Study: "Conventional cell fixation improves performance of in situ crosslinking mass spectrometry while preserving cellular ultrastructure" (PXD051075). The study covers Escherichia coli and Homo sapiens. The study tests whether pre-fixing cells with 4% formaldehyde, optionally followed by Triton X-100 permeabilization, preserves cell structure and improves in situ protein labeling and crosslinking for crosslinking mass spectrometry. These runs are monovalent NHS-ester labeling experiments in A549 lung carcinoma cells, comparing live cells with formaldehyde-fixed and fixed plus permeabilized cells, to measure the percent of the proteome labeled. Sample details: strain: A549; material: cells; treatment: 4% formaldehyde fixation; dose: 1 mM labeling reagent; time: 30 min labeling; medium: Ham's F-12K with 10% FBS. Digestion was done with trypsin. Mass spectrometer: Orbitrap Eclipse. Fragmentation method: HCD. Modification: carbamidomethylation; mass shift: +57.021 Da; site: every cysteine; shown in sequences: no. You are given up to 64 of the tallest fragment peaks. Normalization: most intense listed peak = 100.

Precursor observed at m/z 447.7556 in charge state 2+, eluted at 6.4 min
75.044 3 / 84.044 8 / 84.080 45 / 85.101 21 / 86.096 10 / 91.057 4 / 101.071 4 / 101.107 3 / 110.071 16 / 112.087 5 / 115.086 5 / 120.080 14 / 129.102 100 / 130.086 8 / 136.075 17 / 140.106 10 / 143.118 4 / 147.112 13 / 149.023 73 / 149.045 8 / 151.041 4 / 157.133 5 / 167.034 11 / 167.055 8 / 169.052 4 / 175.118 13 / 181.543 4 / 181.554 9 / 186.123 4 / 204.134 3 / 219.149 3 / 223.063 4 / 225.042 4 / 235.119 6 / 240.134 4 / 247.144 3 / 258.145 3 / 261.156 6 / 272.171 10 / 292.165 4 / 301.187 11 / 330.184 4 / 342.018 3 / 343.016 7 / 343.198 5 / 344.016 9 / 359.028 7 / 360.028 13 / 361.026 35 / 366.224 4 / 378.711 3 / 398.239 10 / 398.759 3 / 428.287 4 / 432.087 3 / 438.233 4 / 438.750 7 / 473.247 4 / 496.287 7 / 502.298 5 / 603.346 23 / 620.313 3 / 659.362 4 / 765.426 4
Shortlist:
1. YKTGK[Propionyl]NK, probability 0.40
Peak identities: 84.080 -> K-17 immonium, 101.107 -> K immonium, 129.102 -> y1-18, 130.086 -> y1-17, 136.075 -> Y immonium, 147.112 -> y1, 261.156 -> y2, 292.165 -> b2, 366.224 -> y6^2+, 438.750 -> prec-18^2+, 502.298 -> y4, 603.346 -> y5